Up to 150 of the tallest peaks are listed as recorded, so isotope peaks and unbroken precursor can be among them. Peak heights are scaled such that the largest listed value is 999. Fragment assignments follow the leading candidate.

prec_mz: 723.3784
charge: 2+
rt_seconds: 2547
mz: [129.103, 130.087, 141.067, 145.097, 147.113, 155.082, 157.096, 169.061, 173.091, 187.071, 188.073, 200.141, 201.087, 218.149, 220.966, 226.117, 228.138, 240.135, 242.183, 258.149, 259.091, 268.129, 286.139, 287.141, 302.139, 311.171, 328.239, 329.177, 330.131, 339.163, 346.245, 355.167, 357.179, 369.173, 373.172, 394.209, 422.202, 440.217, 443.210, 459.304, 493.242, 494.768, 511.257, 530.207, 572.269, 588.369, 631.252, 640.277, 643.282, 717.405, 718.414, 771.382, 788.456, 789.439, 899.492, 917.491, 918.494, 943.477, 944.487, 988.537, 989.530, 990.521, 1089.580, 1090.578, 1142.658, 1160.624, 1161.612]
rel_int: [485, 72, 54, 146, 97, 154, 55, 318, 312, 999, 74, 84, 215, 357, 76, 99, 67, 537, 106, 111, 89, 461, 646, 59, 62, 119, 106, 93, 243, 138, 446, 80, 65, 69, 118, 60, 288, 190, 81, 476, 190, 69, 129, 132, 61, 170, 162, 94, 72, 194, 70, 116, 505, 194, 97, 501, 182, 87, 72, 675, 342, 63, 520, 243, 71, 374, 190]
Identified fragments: b2 (187.07); y9 (988.54); b3 (286.14); y10 (1089.58); y7 (788.46); y8 (917.49); y1-H2O (129.10); b3-H2O (268.13); y3 (346.25); y11 (1160.62); y2 (218.15); b2-H2O (169.06); int AT (173.09); int EAE (330.13); y10 M+1 (1090.58); int AE (201.09); y6 (717.41); b5-H2O (440.22); y8 M+1 (918.49); y5 (588.37); int AT-H2O (155.08); int AT-CO (145.10); b4-H2O (339.16); b6-H2O (511.26); int ATAE (373.17); a3 (258.15); y8-H2O (899.49); y1 (147.11); int EE (259.09); y2-H2O (200.14); b2 M+1 (188.07); y1-NH3 (130.09); y6 M+1 (718.41); y9++ (494.77); b4 (357.18); b3 M+1 (287.14); int GV (157.10)
Leading candidate: EGVATAEAEEIKAK (confidence 99%)
Modifications: none | Formula: C61H104N16O24 | Precursor error: +0.9 ppm | Cleavages seen: 11 of 13 | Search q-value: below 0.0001 | Residues whose order the peaks leave open: E1-G2, E10-I11

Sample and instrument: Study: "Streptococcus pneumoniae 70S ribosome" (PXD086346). The analysed material came from Streptococcus pneumoniae TIGR4. Conditions of this sample: strain: TIGR4; material: purified 70S ribosome; genotype: wild type; extract: in-gel trypsin digest, three gel slices. Enzyme: trypsin. Tandem mass spectra were obtained on Q Exactive HF.